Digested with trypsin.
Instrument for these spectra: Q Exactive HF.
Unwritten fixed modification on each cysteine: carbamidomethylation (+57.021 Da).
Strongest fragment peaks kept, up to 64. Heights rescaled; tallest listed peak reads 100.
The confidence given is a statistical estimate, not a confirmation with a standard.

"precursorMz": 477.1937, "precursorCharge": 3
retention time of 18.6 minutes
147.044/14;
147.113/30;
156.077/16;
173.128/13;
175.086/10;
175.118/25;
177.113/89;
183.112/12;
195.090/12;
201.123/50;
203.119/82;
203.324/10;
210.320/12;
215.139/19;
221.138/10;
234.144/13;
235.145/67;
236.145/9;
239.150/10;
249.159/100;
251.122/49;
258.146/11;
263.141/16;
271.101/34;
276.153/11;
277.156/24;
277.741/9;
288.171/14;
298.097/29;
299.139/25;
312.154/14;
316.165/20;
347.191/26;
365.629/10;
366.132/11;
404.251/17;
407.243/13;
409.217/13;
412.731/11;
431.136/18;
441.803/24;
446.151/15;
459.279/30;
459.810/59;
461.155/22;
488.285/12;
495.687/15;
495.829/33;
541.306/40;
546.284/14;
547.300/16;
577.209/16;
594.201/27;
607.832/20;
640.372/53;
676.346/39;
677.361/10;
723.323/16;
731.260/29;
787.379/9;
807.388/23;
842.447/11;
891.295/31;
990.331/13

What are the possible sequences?
YLYVCHYCHD, probability 99%

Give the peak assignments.
249.159,a2
271.101,y2
277.156,b2
366.132,y5++
431.136,y3
446.151,y6++
495.687,y7++
577.209,y8++
594.201,y4
731.260,y5
891.295,y6

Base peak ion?
At m/z 249.159: a2, corresponding to the first 2 residues (YL), charge 1+, minus CO.

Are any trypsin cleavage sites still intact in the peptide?
Zero missed sites.

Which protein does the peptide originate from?
Isoform Short of Cysteine-rich secretory protein 1 (CRISP1, P54107-2), residues 169 to 178.